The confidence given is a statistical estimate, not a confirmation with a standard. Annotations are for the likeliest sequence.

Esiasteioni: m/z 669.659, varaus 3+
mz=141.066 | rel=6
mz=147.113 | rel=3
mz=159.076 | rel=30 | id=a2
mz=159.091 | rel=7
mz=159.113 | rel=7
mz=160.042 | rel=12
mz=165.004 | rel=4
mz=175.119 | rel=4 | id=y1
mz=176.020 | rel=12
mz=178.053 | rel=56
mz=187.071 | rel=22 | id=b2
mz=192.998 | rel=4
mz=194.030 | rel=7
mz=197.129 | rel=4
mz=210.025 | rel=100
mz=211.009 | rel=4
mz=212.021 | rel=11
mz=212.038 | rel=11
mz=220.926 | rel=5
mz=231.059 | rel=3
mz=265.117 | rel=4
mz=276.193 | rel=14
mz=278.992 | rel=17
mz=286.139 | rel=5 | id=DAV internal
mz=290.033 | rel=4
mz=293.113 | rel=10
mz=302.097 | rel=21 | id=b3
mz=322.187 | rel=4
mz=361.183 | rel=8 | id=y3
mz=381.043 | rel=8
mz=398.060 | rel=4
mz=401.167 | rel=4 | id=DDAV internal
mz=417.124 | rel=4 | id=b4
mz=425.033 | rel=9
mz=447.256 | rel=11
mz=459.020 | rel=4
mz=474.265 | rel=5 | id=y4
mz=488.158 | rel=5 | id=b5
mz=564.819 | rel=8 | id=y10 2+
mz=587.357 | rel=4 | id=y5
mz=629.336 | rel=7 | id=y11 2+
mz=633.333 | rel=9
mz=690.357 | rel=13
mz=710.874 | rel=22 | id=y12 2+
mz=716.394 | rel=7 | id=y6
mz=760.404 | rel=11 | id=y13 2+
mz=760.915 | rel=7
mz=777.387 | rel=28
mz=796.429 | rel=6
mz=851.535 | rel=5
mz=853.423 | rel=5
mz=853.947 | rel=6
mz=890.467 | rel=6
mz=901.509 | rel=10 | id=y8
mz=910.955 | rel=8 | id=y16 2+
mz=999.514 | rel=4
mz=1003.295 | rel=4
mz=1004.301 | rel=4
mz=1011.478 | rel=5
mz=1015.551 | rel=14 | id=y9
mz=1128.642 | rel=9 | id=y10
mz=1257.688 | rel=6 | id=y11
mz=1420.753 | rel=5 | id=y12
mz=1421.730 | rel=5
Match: DADDAVYELNGKELLGER (confidence 0.99)
Elemental formula: C85H135N23O33
Calculated monoisotopic mass: 2005.9593 Da
Explained intensity: 33%
Cleavages seen: 14 of 17
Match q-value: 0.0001
Source protein: Serine-arginine protein 55 (B52, P26686)
Species: Drosophila melanogaster
Stretches of unproven order: D1-A2, G11-K12, G16-E17

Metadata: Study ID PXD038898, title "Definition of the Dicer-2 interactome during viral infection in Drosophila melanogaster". In terms of species, the sample is from Drosophila melanogaster. Conditions of this sample: material: whole adult flies; extract: anti-GFP immunoprecipitate. The peptides come from proteins digested with trypsin. Data acquired on Q Exactive.